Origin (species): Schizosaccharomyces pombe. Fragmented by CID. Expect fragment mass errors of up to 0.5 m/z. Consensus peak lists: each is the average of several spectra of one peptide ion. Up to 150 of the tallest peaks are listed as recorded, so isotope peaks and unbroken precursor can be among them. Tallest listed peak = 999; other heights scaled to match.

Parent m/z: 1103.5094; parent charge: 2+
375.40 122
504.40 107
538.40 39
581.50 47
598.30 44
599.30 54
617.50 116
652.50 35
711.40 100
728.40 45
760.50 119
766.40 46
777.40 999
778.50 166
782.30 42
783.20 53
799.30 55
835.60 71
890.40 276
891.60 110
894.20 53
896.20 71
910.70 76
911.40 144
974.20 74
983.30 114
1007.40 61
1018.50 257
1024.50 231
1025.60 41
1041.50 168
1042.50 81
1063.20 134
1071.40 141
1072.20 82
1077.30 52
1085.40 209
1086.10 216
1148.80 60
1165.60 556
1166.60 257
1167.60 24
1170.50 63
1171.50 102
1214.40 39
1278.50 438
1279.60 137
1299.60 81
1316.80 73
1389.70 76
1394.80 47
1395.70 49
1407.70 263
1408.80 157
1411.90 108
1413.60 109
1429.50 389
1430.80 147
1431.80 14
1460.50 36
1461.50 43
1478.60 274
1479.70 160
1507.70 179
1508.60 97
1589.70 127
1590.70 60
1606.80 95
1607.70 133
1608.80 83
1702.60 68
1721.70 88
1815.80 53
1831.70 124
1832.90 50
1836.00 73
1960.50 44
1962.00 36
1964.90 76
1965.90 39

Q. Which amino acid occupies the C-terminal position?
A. Arginine, R.

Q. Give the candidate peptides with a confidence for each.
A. IQENNEAEIM(+15.99)QIC(+57.02)LEEAR
Posterior probability: 99%
Lower-ranked matches: nothing close

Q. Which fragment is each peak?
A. 375.40 [y3]; 504.40 [y4]; 617.50 [y5]; 711.40 [b6-NH3]; 728.40 [b6]; 777.40 [y6]; 778.50 [y6 iso1]; 782.30 [b7-NH3]; 799.30 [b7]; 890.40 [y7]; 891.60 [y7 iso1]; 911.40 [b8-NH3]; 983.30 [y16^2]; 1018.50 [y8]; 1024.50 [b9-NH3]; 1025.60 [b9-NH3 iso1]; 1041.50 [b9]; 1042.50 [b9 iso1]; 1165.60 [y9]; 1166.60 [y9 iso1]; 1170.50 [b10-H2O]; 1171.50 [b10-NH3]; 1278.50 [y10]; 1279.60 [y10 iso1]; 1299.60 [b11-NH3]; 1316.80 [b11]; 1389.70 [y11-H2O]; 1407.70 [y11]; 1408.80 [y11 iso1]; 1429.50 [b12]; 1478.60 [y12]; 1479.70 [y12 iso1]; 1589.70 [b13]; 1607.70 [y13]; 1608.80 [y13 iso1]; 1702.60 [b14]; 1721.70 [y14]; 1831.70 [b15]; 1836.00 [y15]; 1964.90 [y16]; 1965.90 [y16 iso1]

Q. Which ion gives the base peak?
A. The ion y6 accounts for m/z 777.40: the last 6 residues (CLEEAR), charge 1+.

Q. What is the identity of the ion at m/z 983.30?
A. That peak, m/z 983.30, is y16^2: the last 16 residues (ENNEAEIMQICLEEAR), charge 2+.

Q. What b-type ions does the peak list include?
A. b6, b7, b9, b11, b12, b13, b14 and b15.

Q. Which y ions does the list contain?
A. y3, y4, y5, y6, y7, y8, y9, y10, y11, y12, y13, y14, y15 and y16.